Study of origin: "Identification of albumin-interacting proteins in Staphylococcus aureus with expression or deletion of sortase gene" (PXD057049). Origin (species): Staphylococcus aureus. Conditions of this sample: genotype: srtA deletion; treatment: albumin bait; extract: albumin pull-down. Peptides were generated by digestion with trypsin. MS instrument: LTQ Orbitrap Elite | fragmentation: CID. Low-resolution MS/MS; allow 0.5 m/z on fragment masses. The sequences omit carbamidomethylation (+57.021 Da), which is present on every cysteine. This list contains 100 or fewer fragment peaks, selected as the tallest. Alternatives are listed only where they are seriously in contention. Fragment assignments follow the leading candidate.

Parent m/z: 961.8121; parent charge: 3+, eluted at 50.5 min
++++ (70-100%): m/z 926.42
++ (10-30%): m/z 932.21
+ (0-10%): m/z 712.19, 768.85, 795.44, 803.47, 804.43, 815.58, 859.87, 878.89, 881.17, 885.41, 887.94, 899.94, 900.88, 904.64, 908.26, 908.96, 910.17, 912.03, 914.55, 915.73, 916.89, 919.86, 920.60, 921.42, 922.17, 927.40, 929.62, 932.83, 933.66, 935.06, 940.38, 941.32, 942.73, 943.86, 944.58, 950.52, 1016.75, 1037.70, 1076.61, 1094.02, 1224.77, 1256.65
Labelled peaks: none made
Sequence: none found
Neutral mass: 2882.414 Da